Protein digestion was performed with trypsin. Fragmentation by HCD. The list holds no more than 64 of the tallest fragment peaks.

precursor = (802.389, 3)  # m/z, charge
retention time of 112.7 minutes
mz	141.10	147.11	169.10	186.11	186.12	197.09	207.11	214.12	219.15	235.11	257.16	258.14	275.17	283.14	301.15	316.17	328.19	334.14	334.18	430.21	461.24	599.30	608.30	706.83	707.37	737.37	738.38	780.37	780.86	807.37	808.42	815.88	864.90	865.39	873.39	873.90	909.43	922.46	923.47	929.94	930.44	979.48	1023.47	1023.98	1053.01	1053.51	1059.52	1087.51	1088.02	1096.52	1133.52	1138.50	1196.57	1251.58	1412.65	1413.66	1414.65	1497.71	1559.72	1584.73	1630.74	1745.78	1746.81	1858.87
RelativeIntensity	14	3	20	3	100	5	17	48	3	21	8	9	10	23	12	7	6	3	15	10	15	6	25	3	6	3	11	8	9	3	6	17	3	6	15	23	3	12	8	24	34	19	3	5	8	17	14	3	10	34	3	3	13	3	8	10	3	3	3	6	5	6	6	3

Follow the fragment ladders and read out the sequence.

Precursor: m/z 802.389; charge: 3+; neutral mass: 2404.145 Da.

In the y series, reading runs from the C-terminus and begins at water plus a proton (19.018):
y1 147.11: +128.09 = K
y2 275.17: +128.06 = Q
y? 461.24: +186.07 = a mass that would fit W, or A + D, or E + G
y? 608.30: +147.06 = F
y? 707.37: +99.07 = V
y? 808.42: +101.05 = T
y? 922.46: +114.04 = N
y? 1059.52: +137.06 = H
y? 1196.57: +137.05 = H
y? 1412.65: +216.08 = a mass that would fit D + T, or E + S
y? 1559.72: +147.07 = F
y? 1630.74: +71.02 = A
y? 1745.78: +115.04 = D
y? 1858.87: +113.09 = L/I
Intact peptide (MH+) less the final y ion: 546.28 = unidentified residues

b ladder from the N-terminus, baseline proton = 1.007:
b2 214.12: +213.11 = a mass that would fit G + R, or N + V
b3 301.15: +87.03 = S

Across the two ladders, b 301.15 to the complement of y 1858.87: 246.14 = a mass that would fit F + V

Sequence with mass gaps: [213.11 Da]S[246.14 Da]LDAF[216.08 Da]HHNTVF[186.07 Da]QK. L is written for L/I.

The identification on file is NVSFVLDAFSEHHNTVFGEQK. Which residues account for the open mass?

NV weighs 213.111, for the gap of 213.11.
FV weighs 246.137, for the gap of 246.14.
SE weighs 216.075, for the gap of 216.08.
GE weighs 186.064, for the gap of 186.07.
The whole peptide comes to 2404.145 Da, against 2404.145 measured.

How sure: near certain
Identified fragments:
m/z 186.12: a2
m/z 214.12: b2
m/z 930.44: y16^2+ isotope
m/z 1096.52: y19^2+
m/z 608.30: y5
m/z 929.94: y16^2+
m/z 873.90: y15^2+ isotope
m/z 283.14: b3-18
m/z 235.11: int(SF)
m/z 979.48: y17^2+
m/z 207.11: int(SF-28)
m/z 1053.51: y18^2+ isotope
m/z 815.88: y14^2+
m/z 334.18: int(VSF)
m/z 461.24: y4
m/z 873.39: y15^2+
m/z 1059.52: y9
m/z 1196.57: y10
m/z 301.15: b3
m/z 922.46: y8
m/z 275.17: y2
m/z 430.21: b4-18
m/z 1088.02: y19-17^2+
m/z 1413.66: y12 isotope
m/z 258.14: y2-17
m/z 780.86: y13^2+ isotope
m/z 1412.65: y12
m/z 257.16: y2-18
m/z 780.37: y13^2+
m/z 1053.01: y18^2+
m/z 316.17: int(VSF-18)
m/z 808.42: y7
m/z 1745.78: y15
m/z 328.19: int(VLD)
m/z 707.37: y6
m/z 197.09: b2-17
m/z 1630.74: y14
m/z 334.14: int(DAF)
m/z 1559.72: y13
m/z 706.83: y12^2+
m/z 147.11: y1
m/z 1087.51: y19-18^2+
m/z 807.37: y14-17^2+
m/z 1858.87: y16